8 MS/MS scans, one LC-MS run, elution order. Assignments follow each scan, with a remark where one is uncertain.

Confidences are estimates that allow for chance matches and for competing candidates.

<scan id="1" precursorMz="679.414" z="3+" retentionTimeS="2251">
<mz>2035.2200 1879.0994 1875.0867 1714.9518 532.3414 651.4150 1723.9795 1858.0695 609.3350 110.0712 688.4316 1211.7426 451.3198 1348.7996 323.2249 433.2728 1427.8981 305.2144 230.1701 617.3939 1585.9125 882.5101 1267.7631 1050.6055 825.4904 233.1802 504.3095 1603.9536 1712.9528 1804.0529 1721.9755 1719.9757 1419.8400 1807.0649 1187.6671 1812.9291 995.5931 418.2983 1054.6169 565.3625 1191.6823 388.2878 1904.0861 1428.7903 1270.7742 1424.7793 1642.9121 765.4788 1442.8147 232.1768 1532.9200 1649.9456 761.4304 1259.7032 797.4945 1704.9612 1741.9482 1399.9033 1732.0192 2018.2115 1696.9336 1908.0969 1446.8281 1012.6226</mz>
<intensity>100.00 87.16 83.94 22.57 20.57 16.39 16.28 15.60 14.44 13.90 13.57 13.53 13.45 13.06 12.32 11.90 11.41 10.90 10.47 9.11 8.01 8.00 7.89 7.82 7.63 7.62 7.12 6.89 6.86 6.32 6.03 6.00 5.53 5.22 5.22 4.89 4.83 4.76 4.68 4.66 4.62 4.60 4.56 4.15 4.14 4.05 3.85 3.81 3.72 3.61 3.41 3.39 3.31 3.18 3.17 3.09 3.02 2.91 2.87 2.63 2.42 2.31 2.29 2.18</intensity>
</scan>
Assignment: unknown

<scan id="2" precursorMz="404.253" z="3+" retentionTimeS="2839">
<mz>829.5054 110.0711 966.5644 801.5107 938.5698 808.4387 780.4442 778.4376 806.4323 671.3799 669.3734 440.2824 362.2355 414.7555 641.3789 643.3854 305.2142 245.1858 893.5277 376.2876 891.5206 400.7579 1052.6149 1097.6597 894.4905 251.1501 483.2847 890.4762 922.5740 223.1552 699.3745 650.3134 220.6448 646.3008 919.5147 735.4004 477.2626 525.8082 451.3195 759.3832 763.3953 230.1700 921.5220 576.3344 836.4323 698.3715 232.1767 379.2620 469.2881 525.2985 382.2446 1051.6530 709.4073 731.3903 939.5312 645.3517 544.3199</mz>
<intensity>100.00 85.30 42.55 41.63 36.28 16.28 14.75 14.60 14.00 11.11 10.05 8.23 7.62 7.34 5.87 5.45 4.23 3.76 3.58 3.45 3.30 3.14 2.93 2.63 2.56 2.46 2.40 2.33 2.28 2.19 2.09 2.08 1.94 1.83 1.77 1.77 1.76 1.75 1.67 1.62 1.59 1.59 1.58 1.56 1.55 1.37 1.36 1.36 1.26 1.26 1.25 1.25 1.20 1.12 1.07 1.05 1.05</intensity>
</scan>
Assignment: none found

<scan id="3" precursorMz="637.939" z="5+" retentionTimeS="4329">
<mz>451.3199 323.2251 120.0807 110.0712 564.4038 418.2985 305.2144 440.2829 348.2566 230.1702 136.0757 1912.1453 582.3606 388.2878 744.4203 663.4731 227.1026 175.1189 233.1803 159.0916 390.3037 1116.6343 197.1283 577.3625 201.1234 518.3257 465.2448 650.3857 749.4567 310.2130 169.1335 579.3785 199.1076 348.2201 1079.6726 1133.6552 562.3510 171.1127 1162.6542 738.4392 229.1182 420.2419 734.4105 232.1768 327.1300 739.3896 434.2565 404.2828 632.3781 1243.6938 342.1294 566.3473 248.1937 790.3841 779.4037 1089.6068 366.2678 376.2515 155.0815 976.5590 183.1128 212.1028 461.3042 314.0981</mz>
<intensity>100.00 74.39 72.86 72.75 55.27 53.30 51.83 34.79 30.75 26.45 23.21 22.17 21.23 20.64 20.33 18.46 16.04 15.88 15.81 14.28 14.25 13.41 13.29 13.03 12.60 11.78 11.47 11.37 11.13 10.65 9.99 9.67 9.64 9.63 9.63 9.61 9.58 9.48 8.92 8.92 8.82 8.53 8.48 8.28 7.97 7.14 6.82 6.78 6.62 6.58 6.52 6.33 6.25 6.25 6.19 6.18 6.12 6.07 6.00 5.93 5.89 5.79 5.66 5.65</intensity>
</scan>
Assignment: not identified

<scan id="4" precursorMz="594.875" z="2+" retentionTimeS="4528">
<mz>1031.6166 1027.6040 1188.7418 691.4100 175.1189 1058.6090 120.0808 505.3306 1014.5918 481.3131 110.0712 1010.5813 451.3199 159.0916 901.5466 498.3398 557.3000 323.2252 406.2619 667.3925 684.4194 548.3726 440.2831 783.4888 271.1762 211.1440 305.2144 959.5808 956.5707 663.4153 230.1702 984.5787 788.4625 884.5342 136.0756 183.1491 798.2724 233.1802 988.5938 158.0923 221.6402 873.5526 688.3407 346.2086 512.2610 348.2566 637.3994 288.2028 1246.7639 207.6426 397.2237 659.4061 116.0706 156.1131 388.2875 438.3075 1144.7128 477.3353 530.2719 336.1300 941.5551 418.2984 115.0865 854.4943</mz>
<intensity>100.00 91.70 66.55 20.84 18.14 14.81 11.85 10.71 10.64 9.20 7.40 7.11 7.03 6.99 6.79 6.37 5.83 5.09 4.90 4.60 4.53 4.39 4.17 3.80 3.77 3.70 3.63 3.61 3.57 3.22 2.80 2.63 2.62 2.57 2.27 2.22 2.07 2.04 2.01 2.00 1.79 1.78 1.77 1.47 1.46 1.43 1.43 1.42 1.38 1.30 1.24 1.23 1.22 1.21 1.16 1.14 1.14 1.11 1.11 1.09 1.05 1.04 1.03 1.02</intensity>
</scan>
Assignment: (tmtpro)-TVWPLIR [high]
PTMs: a TMTpro tag on the N-terminus
Theoretical neutral mass: 1187.7351 Da
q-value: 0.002
Protein: Solute carrier family 53 member 1 (Xpr1, A0A8I6GL93)
Taxon: Rattus norvegicus
Assigned peaks: 158.09 (y(1)-NH3) | 159.09 (immonium W) | 175.12 (y(1)) | 271.18 (y(2)-NH3) | 288.20 (y(2)) | 305.21 (tag ion) | 397.22 (internal WPL) | 406.26 (b(1)) | 477.34 (a(2)) | 481.31 (y(4)-NH3) | 498.34 (y(4)) | 505.33 (b(2)) | 663.42 (a(3)) | 667.39 (y(5)-NH3) | 684.42 (y(5)) | 691.41 (b(3)) | 783.49 (y(6)) | 788.46 (b(4)) | 873.55 (a(5)) | 901.55 (b(5)) | 1188.74 (p)

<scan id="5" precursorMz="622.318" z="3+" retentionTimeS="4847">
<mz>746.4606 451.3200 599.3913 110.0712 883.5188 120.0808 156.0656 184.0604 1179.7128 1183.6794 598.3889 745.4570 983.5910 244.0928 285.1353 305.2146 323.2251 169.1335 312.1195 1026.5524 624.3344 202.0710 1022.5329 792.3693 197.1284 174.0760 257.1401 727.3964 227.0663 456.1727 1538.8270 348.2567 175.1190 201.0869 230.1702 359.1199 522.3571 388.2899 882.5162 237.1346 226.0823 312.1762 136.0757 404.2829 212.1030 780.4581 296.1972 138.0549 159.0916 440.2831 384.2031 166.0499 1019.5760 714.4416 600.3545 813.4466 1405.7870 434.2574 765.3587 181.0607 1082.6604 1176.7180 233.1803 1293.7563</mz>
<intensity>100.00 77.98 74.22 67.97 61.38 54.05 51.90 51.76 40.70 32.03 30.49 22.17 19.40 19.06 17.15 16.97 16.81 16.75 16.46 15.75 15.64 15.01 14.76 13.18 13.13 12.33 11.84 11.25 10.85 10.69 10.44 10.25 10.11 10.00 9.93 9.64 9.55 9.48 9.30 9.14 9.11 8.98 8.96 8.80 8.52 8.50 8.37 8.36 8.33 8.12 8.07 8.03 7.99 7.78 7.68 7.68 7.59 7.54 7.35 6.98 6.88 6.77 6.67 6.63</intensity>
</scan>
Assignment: no confident match

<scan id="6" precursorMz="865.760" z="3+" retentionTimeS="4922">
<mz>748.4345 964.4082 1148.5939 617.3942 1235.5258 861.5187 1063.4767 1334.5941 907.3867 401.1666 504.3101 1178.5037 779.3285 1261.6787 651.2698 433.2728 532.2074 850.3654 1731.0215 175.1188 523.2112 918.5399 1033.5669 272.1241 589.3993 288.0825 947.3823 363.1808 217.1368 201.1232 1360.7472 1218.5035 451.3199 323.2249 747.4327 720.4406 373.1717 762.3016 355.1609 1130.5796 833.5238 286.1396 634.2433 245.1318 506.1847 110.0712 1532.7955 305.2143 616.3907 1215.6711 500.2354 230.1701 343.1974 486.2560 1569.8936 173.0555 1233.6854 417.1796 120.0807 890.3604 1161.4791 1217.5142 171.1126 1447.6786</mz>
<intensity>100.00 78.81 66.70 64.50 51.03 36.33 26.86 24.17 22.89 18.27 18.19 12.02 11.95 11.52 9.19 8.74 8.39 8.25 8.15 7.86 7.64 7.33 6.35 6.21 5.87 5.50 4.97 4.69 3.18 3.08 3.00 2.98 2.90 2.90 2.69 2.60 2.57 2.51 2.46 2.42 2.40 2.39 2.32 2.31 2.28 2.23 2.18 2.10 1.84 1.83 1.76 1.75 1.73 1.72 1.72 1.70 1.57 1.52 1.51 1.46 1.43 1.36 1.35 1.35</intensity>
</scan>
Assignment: unassigned

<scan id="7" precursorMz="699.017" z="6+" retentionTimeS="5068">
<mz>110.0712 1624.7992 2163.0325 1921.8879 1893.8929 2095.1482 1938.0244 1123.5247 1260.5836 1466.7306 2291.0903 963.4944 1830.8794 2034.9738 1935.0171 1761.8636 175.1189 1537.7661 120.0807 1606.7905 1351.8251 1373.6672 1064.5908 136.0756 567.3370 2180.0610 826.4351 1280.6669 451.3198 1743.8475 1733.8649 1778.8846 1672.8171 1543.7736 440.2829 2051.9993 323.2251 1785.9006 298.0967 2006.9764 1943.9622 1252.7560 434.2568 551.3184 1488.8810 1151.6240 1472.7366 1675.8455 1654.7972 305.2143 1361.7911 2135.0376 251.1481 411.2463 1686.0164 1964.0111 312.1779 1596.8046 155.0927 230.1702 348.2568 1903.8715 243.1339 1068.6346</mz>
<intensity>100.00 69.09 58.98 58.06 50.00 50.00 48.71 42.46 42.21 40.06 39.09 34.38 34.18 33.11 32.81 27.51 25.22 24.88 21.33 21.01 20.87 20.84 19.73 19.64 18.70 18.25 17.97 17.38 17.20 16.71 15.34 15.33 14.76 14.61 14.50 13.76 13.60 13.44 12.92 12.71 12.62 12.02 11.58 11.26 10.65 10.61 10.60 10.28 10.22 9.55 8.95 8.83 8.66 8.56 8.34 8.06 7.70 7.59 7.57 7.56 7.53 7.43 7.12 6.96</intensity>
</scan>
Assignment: unassigned

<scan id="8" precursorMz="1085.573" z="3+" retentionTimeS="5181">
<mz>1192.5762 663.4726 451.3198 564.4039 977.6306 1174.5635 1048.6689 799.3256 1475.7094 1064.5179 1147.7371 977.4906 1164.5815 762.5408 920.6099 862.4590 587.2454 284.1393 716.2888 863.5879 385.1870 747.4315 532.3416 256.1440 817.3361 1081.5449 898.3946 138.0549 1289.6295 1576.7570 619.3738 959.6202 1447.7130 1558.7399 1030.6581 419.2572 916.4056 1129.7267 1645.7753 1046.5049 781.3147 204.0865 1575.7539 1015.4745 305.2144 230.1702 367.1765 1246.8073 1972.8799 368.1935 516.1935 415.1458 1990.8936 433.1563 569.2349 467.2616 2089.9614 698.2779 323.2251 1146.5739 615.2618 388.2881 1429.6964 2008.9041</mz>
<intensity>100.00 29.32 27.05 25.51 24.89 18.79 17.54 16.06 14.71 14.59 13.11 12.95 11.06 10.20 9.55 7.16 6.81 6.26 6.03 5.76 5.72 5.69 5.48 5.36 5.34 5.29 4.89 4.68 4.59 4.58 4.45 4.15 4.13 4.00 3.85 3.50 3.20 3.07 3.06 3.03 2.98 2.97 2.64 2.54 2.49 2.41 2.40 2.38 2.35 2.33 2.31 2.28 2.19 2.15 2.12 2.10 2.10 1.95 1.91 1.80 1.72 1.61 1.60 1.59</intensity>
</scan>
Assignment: unassigned

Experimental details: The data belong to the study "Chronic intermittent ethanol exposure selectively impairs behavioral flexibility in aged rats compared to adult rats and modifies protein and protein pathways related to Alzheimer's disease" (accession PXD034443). Species of origin: Rattus norvegicus. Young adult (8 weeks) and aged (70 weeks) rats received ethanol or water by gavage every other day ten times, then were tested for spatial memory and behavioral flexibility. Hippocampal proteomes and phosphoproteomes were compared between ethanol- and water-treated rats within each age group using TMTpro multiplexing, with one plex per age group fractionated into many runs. Conditions of this sample: material: hippocampus; time: aged (70 weeks old at start); tmt mix: ethanol gavage and water gavage rats; fraction: 20. Digestion: trypsin. The mass spectrometer was Q Exactive HF.